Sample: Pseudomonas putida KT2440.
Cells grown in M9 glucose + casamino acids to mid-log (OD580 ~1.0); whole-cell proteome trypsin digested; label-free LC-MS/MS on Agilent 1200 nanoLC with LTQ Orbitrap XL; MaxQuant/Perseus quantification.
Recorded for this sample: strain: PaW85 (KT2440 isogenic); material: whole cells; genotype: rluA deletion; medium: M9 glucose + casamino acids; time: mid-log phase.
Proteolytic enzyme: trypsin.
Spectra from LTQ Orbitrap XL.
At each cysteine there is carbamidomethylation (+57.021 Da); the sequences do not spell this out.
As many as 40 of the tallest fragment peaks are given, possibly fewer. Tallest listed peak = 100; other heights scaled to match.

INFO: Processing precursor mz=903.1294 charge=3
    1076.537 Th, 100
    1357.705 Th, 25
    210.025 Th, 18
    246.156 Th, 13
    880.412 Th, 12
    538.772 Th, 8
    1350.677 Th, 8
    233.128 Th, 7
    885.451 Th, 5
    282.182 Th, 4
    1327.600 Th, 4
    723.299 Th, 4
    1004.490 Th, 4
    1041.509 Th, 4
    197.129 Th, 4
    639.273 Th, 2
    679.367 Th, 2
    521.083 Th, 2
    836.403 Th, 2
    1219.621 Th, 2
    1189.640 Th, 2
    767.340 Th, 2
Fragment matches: 1076.537 y9; 1357.705 y12; 246.156 y2; 880.412 y7; 538.772 y9²⁺; 1350.677 b12; 282.182 int PAL; 197.129 int PV; 639.273 y5; 679.367 y12²⁺; 1219.621 b11; 1189.640 y10; 767.340 y6
Likeliest peptide: ISNTVLKYGDQMPALPVLQYDDAR
Conf.: high
Chemical formula: C120H191N31O38S; Cleavages seen: 8 of 23; Precursor neutral mass: 2706.366 Da